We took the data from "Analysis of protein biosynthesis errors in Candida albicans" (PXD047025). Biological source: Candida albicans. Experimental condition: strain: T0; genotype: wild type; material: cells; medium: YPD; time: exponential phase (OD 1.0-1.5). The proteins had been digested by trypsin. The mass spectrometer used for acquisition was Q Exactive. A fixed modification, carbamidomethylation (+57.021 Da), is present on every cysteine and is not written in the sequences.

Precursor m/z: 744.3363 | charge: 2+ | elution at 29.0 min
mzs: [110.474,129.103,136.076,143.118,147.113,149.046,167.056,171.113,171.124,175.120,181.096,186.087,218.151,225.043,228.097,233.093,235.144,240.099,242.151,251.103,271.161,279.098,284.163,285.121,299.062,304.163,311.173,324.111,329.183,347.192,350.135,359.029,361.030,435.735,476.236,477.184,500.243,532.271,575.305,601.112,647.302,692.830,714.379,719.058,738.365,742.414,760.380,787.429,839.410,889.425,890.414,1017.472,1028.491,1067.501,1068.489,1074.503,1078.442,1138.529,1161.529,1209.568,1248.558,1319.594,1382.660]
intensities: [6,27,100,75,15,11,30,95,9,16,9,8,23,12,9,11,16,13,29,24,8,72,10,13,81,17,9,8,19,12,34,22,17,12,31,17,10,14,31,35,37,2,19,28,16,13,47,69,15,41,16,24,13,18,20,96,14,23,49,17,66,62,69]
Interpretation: YDAANNTYVEEAK (99%)
Modified residues: none; Molecular formula: C64H94N16O25; Error: +0.3 ppm; Matched intensity: 27%; Protein's organism: Candida albicans; Precursor neutral mass: 1486.658 Da; Residues the ladder does not order: Y1-D2
Fragment ions:
Y immonium 136.076
b2 279.098
b3 350.135
y5 575.305
y4 476.236
y1-H2O 129.103
a2 251.103
y10 1138.529
y2 218.151
y3-H2O 329.183
y9 1067.501
y11 1209.568
y6 738.365
y7 839.410
y1 147.113
y3 347.192